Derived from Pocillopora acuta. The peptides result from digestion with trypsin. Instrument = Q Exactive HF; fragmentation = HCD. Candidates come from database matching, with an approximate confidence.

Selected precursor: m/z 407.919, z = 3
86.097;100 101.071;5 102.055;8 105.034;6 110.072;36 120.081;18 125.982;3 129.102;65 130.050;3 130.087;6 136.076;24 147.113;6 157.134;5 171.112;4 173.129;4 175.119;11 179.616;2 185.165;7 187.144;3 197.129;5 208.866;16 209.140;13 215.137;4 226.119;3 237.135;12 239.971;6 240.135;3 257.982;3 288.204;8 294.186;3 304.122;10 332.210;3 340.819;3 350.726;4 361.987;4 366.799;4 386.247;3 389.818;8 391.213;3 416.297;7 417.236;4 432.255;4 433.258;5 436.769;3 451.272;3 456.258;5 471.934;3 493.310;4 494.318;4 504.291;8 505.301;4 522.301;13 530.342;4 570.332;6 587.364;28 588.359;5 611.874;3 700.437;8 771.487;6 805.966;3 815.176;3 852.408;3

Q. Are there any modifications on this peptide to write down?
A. None.

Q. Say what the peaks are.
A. 175.119 (y1 +R), 288.204 (y2 +L), 416.297 (y3 +K), 530.342 (y4 +N), 587.364 (y5 +G), 294.186 (y5 2+), 700.437 (y6 +L), 350.726 (y6 2+), 771.487 (y7 +A), 386.247 (y7 2+), 436.769 (y8 2+ +T), 493.310 (y9 2+ +L), 237.135 (b2 +HV), 451.272 (b4 +LT), 522.301 (b5 +A), 570.332 (y5-NH3), 332.210 (b3-H2O), 433.258 (b4-H2O), 504.291 (b5-H2O), 209.140 (a2), 171.112 (LG internal), 86.097 (Imm-L/I), 110.072 (Imm-H)

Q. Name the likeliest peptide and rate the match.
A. HVLTALGNKLR (prob. 99%)

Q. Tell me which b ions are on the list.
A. b2, b4 and b5.

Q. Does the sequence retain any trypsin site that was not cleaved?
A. 1, after K9.

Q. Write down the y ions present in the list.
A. y1, y2, y3, y4, y5, y6, y7, y8 and y9.